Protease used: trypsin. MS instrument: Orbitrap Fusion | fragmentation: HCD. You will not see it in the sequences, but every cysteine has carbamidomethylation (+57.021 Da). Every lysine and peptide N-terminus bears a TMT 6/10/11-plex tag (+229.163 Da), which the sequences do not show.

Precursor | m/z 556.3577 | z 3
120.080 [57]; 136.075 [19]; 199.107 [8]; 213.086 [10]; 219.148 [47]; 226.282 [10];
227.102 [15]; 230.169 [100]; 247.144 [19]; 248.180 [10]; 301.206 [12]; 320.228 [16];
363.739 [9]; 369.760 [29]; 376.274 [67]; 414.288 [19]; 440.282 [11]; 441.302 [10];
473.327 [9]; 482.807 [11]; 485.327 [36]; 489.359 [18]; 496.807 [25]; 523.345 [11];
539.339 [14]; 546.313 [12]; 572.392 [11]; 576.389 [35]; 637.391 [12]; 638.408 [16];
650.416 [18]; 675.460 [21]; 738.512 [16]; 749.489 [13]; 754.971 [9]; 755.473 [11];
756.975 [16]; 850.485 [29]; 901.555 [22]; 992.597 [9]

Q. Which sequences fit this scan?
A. ARPLVPEVSIK
Probability: 0.99

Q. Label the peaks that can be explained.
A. 230.169 is tag ion | 301.206 is b1 | 376.274 is y1 | 440.282 is b2-NH3 | 489.359 is y2 | 496.807 is b7 2+ | 576.389 is y3 | 637.391 is b10-H2O 2+ | 650.416 is b4-NH3 | 675.460 is y4 | 749.489 is b5-NH3 | 901.555 is y6 | 992.597 is b7

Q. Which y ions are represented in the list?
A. y1, y2, y3, y4 and y6.

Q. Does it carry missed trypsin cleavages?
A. No site was missed.